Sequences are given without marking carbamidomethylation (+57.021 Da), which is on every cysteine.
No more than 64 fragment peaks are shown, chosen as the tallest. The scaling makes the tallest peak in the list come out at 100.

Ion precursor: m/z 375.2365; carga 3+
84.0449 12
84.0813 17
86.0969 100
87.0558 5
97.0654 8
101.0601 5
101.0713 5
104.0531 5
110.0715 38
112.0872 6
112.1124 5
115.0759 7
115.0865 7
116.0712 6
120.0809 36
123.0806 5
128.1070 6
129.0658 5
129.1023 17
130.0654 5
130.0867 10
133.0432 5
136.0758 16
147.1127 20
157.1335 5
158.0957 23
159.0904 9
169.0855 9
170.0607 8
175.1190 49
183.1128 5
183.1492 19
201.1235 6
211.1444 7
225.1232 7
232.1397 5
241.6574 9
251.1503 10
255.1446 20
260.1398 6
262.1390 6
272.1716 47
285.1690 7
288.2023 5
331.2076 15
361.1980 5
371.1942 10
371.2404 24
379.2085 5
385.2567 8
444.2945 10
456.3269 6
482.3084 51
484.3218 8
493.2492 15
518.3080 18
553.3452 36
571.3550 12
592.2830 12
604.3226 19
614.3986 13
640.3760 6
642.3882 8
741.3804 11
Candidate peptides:
  RLTISAPLPR (prob. 99%)
Mods: none | Precursor mass error: +0.3 ppm | Explained intensity: 49% | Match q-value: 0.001 | From protein: Dynamin-3 (Dnm3, Q8BZ98) | Protein's organism: Mus musculus | Observed mass: 1122.688 Da
Fragment assignments:
84.0449 12 <?>
84.0813 17 <?>
86.0969 100 <immonium L/I>
87.0558 5 <?>
97.0654 8 <?>
101.0601 5 <?>
101.0713 5 <?>
104.0531 5 <?>
110.0715 38 <?>
112.0872 6 <immonium R-NH3>
112.1124 5 <?>
115.0759 7 <?>
115.0865 7 <?>
116.0712 6 <?>
120.0809 36 <?>
123.0806 5 <?>
128.1070 6 <?>
129.0658 5 <?>
129.1023 17 <?>
130.0654 5 <?>
130.0867 10 <?>
133.0432 5 <?>
136.0758 16 <?>
147.1127 20 <?>
157.1335 5 <?>
158.0957 23 <?>
159.0904 9 <?>
169.0855 9 <?>
170.0607 8 <?>
175.1190 49 <y1>
183.1128 5 <internal IS-H2O>
183.1492 19 <internal PL-CO>
201.1235 6 <internal IS>
211.1444 7 <internal PL>
225.1232 7 <?>
232.1397 5 <?>
241.6574 9 <y4^2+>
251.1503 10 <?>
255.1446 20 <y2-NH3>
260.1398 6 <?>
262.1390 6 <?>
272.1716 47 <y2>
285.1690 7 <?>
288.2023 5 <?>
331.2076 15 <?>
361.1980 5 <?>
371.1942 10 <?>
371.2404 24 <b3>
379.2085 5 <?>
385.2567 8 <y3>
444.2945 10 <?>
456.3269 6 <a4>
482.3084 51 <y4>
484.3218 8 <b4>
493.2492 15 <?>
518.3080 18 <?>
553.3452 36 <y5>
571.3550 12 <b5>
592.2830 12 <?>
604.3226 19 <?>
614.3986 13 <a6>
640.3760 6 <y6>
642.3882 8 <b6>
741.3804 11 <?>

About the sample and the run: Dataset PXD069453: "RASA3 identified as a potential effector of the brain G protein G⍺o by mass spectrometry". Sampled organism(s): Mus musculus. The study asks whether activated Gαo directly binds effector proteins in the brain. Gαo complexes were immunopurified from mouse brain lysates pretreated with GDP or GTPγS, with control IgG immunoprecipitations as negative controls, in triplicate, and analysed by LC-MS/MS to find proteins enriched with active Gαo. Whole brain lysate pretreated with GDP or GTPγS; anti-Gαo or control IgG crosslinked-bead IP; short SDS-PAGE gel plug, in-gel trypsin digestion; nanoACQUITY UPLC C18, Q Exactive Plus DDA HCD. Recorded for this sample: material: whole brain lysate immunoprecipitate; treatment: control IgG IP; extract: gel plug in-gel tryptic digest. Enzyme: trypsin. Source instrument: Q Exactive Plus.